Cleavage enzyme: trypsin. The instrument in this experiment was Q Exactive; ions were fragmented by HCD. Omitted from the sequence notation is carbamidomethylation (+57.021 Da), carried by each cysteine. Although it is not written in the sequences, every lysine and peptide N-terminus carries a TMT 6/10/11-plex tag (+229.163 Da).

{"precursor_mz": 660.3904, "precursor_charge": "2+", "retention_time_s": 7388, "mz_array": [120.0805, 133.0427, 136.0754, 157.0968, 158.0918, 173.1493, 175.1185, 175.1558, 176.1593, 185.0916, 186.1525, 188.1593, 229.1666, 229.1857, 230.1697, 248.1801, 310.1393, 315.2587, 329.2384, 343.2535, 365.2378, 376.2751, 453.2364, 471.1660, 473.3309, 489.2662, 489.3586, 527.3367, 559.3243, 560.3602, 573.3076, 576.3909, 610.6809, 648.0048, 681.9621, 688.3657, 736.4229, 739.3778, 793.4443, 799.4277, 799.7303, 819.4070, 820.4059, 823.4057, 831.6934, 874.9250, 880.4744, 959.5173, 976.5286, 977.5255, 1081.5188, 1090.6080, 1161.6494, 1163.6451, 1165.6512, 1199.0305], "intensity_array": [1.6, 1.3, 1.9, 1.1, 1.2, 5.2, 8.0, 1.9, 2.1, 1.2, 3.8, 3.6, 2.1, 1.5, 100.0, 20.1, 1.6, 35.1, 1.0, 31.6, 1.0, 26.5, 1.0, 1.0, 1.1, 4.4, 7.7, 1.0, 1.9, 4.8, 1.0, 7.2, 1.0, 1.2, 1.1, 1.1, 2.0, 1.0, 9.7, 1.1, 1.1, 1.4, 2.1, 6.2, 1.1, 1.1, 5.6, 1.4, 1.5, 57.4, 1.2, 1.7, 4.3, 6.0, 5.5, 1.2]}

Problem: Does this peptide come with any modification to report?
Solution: No, none to report.

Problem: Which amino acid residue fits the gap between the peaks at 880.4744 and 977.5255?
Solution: Here the gap is 97.0511, a match for proline (P) with its residue mass of 97.0528.

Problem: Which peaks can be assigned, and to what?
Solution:
y1 +K: 376.2751
y2 +L: 489.3586
y3 +S: 576.3909
y4 +C: 736.4229
y5 +G: 793.4443
y6 +S: 880.4744
y7 +P: 977.5255
y7 2+: 489.2662
b1 +I: 343.2535
b3 +PS: 527.3367
y7-H2O: 959.5173
a1: 315.2587
int PS-CO: 157.0968
int PS: 185.0916
immonium C(cam): 133.0427
cleaved tag: 230.1697

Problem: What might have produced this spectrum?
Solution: IPSGCSLK (0.99)